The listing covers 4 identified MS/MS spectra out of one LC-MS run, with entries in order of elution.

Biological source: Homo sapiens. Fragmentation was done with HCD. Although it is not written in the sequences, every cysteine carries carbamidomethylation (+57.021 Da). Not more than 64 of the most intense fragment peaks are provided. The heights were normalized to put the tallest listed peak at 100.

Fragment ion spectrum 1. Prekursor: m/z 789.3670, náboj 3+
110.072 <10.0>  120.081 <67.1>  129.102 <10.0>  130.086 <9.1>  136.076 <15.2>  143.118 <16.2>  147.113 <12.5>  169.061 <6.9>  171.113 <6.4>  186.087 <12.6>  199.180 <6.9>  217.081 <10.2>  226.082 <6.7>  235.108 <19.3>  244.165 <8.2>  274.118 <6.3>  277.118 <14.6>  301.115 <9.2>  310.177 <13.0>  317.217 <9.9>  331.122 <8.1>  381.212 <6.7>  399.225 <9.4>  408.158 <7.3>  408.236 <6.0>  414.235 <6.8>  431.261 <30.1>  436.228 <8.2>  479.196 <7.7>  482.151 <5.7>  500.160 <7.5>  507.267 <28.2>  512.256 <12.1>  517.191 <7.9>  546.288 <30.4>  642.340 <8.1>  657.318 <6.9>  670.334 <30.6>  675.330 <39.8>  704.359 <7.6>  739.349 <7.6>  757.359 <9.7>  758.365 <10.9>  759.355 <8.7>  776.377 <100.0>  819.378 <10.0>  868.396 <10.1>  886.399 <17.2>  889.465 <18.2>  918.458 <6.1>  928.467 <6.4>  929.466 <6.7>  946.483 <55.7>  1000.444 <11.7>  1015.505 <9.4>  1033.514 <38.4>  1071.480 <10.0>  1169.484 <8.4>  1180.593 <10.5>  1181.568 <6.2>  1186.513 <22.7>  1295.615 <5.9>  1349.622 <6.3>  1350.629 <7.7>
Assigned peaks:
ion	m/z
imm H	110.072
imm F	120.081
y1-18	129.102
y1-17	130.086
imm Y	136.076
a2	143.118
y1	147.113
b2	171.113
internal NA	186.087
internal SE	217.081
internal AY	235.108
internal NAD	301.115
y3	317.217
internal SEN	331.122
a4	408.236
y4-17	414.235
y4	431.261
b4	436.228
b5	507.267
y5	546.288
y6-18	657.318
b6	670.334
y6	675.330
b7-18	739.349
b7	757.359
y7-18	758.365
y7-17	759.355
y7	776.377
b8-18	868.396
b8	886.399
y8	889.465
y9-18	928.467
y9-17	929.466
y9	946.483
b9	1000.444
y10-18	1015.505
y10	1033.514
b10	1071.480
b11-17	1169.484
y11	1180.593
b11	1186.513
y12	1295.615
y13-17	1349.622
y13-17 iso1	1350.629
Sequence: GIQHAYSENADFSGLTEDNGLK
Probability: 0.99
PTMs: none | Elemental formula: C101H152N28O38

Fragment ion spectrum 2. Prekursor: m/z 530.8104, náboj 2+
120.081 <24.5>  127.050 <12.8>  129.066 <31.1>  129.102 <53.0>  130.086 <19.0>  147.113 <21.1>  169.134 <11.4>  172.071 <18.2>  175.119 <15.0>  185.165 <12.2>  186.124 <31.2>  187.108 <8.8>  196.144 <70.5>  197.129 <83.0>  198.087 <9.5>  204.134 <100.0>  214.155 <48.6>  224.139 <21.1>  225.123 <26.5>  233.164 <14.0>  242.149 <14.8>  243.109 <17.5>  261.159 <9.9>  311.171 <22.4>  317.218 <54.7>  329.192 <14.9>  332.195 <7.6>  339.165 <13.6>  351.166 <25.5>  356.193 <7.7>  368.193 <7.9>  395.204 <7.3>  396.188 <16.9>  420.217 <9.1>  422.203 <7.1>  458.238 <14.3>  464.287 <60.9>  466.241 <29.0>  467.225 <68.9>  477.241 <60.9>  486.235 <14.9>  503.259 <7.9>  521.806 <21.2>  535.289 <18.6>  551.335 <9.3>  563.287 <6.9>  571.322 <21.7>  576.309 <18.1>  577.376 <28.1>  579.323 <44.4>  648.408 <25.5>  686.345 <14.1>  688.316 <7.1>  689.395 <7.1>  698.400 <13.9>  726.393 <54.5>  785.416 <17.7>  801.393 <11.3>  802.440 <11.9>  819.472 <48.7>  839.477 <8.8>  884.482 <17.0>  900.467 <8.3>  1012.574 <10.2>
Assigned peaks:
ion	m/z
imm F	120.081
y1-18	129.102
y1-17	130.086
y1	147.113
internal GN	172.071
y2-18	186.124
y2-17	187.108
y2	204.134
a2	214.155
b2-18	224.139
b2-17	225.123
internal LF-28	233.164
b2	242.149
internal GNA	243.109
internal LF	261.159
y3	317.218
internal ALF	332.195
internal IGNA	356.193
b4-18	395.204
b4-17	396.188
y4	464.287
b5-18	466.241
b5-17	467.225
p-18^2	521.806
y5	577.376
b6-18	579.323
y6	648.408
b7-18	726.393
y8-17	802.440
y8	819.472
b8-18	839.477
Sequence: QIGNALFIGK
Probability: 0.98
PTMs: none | Elemental formula: C49H81N13O13

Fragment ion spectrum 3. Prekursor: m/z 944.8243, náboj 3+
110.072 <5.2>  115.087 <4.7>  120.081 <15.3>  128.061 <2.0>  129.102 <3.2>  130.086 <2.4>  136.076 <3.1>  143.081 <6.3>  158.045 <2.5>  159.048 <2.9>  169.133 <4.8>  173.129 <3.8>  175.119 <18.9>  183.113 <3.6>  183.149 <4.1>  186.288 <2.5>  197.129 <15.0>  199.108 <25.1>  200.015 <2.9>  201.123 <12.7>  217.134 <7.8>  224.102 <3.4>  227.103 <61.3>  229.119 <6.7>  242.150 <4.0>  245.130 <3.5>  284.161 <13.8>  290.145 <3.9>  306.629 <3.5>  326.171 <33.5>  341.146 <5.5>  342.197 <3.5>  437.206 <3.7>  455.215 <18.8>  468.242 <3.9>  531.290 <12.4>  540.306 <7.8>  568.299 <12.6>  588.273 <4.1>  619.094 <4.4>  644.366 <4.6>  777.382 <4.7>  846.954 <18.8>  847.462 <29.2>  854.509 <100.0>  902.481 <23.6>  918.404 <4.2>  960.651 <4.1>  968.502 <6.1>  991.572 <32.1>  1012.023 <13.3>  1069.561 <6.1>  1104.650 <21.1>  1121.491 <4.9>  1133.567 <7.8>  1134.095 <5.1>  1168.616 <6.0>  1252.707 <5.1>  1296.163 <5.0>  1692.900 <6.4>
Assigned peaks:
ion	m/z
imm H	110.072
a2	115.087
imm F	120.081
b2	143.081
internal VP-28	169.133
internal LS-28	173.129
y1	175.119
internal LS-18	183.113
internal VP	197.129
internal PE-28	199.108
internal LS	201.123
internal PE	227.103
internal EV	229.119
b3	242.150
y2	290.145
internal VPE	326.171
internal DQP	341.146
internal PEVE	455.215
b5	468.242
y4	531.290
internal PEVEL	568.299
y5	644.366
y14^2	846.954
y14^2 iso1	847.462
y7	854.509
y15-17^2	902.481
y16^2	968.502
y8	991.572
y17^2	1012.023
y9	1104.650
y14	1692.900
Sequence: AAVPEVELSDQPENTFLHPIIQIDR at M+1
Probability: 0.90
PTMs: none | Elemental formula: C126H199N33O41

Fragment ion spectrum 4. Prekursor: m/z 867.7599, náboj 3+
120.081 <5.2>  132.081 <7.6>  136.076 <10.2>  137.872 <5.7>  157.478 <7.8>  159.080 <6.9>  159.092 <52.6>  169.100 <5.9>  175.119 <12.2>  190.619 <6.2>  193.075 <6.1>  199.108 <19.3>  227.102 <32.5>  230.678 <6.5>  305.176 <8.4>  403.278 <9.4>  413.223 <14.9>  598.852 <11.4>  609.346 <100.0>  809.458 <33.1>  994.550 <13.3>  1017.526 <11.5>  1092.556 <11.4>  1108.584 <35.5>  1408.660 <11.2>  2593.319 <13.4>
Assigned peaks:
ion	m/z
imm Y	136.076
imm W	159.092
y1	175.119
a2	199.108
b2	227.102
y5^2	305.176
y3	413.223
y5	609.346
y7	809.458
y9	994.550
y10	1108.584
y12-17	1408.660
Sequence: PETLDASYLWWMNGQSLPVTHR
Probability: 0.90
PTMs: none | Elemental formula: C118H173N31O34S